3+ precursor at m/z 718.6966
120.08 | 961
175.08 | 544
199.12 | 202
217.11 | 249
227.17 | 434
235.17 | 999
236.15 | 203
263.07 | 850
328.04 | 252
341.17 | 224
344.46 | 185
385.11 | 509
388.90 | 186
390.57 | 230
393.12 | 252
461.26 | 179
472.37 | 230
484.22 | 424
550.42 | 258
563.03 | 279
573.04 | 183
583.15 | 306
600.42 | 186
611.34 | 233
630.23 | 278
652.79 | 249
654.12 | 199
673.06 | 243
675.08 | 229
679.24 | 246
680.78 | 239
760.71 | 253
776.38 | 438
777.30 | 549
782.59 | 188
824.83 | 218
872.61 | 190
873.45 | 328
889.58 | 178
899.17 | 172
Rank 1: DFFPETGTKIELPELFDR
Estimated confidence: firm
Molecular formula: C100H148N22O31 | Theoretical neutral mass: 2153.0681 Da | Error: -0.1 ppm | Intensity explained: 45% | Cleavages seen: 9 of 17
Assigned peaks: 120.08 -> imm(F) | 175.08 -> y1 | 235.17 -> a2 | 263.07 -> b2 | 388.90 -> y6²⁺ | 550.42 -> y4 | 630.23 -> y10²⁺ | 679.24 -> y5 | 680.78 -> y11²⁺ or b12-H2O²⁺ | 776.38 -> y6 | 824.83 -> y14²⁺ | 873.45 -> y15²⁺ | 889.58 -> y7

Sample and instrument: Protein digestion was performed with trypsin. Instrument for these spectra: Orbitrap Fusion Lumos. Fragment m/z values are accurate only to about 0.5.